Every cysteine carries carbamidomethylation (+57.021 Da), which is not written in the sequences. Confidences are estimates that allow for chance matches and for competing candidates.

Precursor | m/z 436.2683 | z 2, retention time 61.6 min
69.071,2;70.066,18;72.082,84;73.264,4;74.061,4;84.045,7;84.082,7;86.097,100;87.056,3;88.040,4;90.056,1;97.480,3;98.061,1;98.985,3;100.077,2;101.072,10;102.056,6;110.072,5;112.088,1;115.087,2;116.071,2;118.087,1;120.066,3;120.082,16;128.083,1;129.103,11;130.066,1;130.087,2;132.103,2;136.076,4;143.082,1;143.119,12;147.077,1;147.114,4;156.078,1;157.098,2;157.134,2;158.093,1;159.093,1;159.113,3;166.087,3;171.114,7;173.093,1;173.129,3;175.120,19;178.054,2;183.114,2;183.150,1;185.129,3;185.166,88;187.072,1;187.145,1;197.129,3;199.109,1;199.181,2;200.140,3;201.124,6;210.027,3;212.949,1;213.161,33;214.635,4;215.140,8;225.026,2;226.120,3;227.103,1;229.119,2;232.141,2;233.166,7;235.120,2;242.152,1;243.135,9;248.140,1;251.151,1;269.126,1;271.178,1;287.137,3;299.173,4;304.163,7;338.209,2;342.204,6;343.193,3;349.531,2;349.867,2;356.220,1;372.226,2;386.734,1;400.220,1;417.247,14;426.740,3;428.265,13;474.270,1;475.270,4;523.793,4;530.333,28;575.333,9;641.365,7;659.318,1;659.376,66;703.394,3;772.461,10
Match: VLELIER, 30%; or VIELLER, 30%; or VLELLER, 30%
Fragment annotation (best match): immonium V at 72.08 | immonium E-H2O at 84.05 | immonium L/I at 86.10 | immonium E at 102.06 | immonium R-NH3 at 112.09 | y1-NH3 at 158.09 | y1 at 175.12 | a2 at 185.17 | b2 at 213.16 | internal LE-CO at 215.14 | internal LE at 243.14 | y2-NH3 at 287.14 | y2 at 304.16 | internal LEL-H2O at 338.21 | b3 at 342.20 | internal LEL at 356.22 | y6++ at 386.73 | y3-NH3 at 400.22 | y3 at 417.25 | y4 at 530.33 | y5-H2O at 641.37 | y5 at 659.38 | y6 at 772.46

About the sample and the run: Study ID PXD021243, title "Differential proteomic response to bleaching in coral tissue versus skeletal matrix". Sample conditions: organism: Montipora capitata; material: skeletal matrix; treatment: non-bleached. Protein digestion was performed with trypsin. Measured on Q Exactive (HCD).